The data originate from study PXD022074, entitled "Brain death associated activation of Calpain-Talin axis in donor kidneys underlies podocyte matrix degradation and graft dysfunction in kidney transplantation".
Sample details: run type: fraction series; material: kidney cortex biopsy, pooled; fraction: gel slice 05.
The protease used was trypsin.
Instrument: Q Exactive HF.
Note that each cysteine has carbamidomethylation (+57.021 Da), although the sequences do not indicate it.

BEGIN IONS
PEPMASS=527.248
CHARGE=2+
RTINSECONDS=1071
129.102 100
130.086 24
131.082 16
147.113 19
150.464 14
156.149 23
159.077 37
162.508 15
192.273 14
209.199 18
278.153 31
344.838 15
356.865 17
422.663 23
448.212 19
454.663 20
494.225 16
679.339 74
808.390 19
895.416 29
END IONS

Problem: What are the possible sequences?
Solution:
* ASSEGKSEMK | near certain, 99%

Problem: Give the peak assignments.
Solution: 129.102 y1-H2O; 130.086 y1-NH3; 131.082 a2; 147.113 y1; 159.077 b2; 278.153 y2; 448.212 y8++; 494.225 y4; 679.339 y6; 808.390 y7; 895.416 y8

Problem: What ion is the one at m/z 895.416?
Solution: m/z 895.416 is y8: the last 8 residues (SEGKSEMK), charge 1+.